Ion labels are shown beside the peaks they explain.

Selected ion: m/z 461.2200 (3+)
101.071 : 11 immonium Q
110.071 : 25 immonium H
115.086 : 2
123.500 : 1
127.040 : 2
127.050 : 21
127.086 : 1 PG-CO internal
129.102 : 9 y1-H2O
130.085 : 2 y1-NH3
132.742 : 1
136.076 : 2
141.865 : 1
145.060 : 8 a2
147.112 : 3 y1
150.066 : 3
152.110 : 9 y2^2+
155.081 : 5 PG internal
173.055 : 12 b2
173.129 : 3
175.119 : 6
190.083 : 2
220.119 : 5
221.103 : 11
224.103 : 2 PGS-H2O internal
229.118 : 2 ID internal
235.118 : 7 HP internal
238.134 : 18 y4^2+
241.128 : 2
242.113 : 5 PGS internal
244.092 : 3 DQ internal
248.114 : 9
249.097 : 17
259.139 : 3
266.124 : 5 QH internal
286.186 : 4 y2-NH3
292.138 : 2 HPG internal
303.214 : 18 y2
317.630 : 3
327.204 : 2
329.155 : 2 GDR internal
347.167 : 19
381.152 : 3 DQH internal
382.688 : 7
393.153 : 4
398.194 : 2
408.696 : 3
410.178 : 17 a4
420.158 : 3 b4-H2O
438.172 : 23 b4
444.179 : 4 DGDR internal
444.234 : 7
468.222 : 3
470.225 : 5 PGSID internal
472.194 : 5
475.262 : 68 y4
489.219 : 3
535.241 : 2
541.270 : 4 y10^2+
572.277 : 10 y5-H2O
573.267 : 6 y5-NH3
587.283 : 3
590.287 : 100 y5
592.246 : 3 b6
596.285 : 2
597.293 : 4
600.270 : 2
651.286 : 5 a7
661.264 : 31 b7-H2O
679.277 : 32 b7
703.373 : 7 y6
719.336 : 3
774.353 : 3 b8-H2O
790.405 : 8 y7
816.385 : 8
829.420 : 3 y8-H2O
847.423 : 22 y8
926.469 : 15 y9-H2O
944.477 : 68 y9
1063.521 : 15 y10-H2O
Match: GDQHPGSIDGDRK
Confidence in the match: very strong, 99%
Modifications: none; Precursor mass error: -0.0 ppm; Intensity explained: 78%; Bonds covered: 10 of 12; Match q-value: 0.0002; Measured neutral mass: 1380.638 Da

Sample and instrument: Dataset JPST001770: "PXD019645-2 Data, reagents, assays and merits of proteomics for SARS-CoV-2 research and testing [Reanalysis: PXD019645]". The sample was digested using trypsin. Instrument: Orbitrap Fusion Lumos.